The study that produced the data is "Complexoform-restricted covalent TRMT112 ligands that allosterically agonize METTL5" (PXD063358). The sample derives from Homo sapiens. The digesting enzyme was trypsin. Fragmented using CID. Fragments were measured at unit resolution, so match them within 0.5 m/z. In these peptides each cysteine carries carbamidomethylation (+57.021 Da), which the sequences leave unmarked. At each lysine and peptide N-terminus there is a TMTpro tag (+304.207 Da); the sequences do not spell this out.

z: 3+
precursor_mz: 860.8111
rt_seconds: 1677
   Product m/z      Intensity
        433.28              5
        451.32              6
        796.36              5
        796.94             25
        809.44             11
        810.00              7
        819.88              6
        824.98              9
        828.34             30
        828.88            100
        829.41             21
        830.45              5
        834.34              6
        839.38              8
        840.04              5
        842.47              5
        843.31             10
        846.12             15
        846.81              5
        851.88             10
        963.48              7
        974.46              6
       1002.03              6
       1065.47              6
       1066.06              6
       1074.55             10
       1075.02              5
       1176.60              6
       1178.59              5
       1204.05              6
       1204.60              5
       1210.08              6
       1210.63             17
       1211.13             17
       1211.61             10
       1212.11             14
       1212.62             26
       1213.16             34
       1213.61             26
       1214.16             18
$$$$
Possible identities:
* QSLTQTPGREPSTSQVQK 90%
Elemental formula: C97[13C]14H188N28[15N]4O37; Monoisotopic mass: 2579.4164 Da; Precursor error: -1.9 ppm; Cleavages seen: 5 of 17; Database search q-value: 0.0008; Source protein: Rho GTPase-activating protein 19 (ARHGAP19, Q14CB8); Protein's organism: Homo sapiens; Measured neutral mass: 2579.411 Da
Fragment annotation: 809.44: y12^2+, 1074.55: y17^2+, 963.48: b6, 974.46: y15^2+, 451.32: y1, 1178.59: y8